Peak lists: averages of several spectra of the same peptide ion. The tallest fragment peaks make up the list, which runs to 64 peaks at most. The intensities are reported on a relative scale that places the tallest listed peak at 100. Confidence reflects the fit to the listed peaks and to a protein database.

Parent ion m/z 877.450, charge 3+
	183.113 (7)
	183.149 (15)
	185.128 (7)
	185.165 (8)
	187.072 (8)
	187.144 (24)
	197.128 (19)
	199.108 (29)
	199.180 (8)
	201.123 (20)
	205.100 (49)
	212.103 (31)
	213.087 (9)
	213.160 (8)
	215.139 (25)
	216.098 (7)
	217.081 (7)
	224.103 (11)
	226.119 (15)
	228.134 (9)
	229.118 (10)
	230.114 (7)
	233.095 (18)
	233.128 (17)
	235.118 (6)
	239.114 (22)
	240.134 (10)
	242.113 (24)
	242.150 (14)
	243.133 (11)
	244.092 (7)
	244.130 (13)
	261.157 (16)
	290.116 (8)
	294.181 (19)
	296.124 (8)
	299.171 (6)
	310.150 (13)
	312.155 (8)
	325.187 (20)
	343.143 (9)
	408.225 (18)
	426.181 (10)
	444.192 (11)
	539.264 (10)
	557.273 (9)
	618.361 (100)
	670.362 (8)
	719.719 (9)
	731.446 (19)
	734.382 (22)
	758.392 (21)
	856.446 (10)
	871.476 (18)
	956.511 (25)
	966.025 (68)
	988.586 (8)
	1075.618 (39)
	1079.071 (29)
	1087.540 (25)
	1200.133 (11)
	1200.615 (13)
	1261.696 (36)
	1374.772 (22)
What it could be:
1) TMGPSPEPNMTILWSEKLPLNFK [almost certain, 99%]
Modifications: none; Molecular formula: C120H188N28O34S2; Monoisotopic mass: 2629.3284 Da; Share of listed intensity explained: 59%; Protein match: Formate acetyltransferase 1 (pflB, P09373); Stretches of unproven order: T1-M2, P4-S5, P6-E7, P8-I12, E16-K17, F22-K23
Fragment annotation: 187.144 is internal TI-CO, 197.128 is internal TI-H2O, 205.100 is a2, 212.103 is internal PN, 215.139 is internal TI, 217.081 is internal SE, 224.103 is internal GPS-H2O, 228.134 is internal LN, 233.095 is b2, 242.113 is internal GPS, 261.157 is y4++, 290.116 is b3, 294.181 is y2, 325.187 is internal PLN, 343.143 is internal PNM, 408.225 is y3, 444.192 is internal PNMT, 557.273 is internal PNMTI, 618.361 is y5, 670.362 is internal PNMTIL, 731.446 is y6, 966.025 is y16++, 988.586 is y8, 1075.618 is y9, 1079.071 is y18++, 1261.696 is y10, 1374.772 is y11

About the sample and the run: Sample species: Escherichia coli. Frag. method: HCD.